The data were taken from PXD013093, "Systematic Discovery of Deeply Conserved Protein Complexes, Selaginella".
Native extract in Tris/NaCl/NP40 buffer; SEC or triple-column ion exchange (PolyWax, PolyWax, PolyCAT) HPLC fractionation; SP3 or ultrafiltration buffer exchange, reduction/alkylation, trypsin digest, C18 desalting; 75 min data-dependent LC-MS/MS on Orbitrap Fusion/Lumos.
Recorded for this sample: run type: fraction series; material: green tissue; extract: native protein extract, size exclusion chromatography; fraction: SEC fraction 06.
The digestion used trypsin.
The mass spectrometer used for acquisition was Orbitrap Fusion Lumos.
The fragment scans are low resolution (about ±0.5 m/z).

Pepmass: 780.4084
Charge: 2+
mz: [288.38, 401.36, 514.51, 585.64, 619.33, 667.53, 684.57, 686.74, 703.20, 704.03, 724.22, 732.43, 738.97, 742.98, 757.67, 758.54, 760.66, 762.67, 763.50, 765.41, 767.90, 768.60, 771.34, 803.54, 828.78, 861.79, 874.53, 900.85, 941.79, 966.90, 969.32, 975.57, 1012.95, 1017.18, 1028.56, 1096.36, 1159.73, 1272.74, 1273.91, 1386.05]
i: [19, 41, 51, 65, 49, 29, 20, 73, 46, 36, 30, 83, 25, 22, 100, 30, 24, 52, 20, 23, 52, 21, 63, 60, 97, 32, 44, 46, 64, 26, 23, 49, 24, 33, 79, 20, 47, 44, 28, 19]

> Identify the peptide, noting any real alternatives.
1. [+42.0106]-AM[+15.9949]DGDALAATALLLR	99%

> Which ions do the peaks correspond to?
288.38 [y2], 401.36 [y3], 514.51 [y4], 585.64 [y5], 686.74 [y6], 757.67 [y7], 828.78 [y8], 941.79 [y9], 1012.95 [y10], 724.22 [y14++], 619.33 [b6], 732.43 [b7], 803.54 [b8], 874.53 [b9], 975.57 [b10], 1159.73 [b12], 1272.74 [b13], 1386.05 [b14], 1028.56 [b11-H2O], 771.34 [prec-H2O++], 758.54 [y7 isotope], 1273.91 [b13 isotope]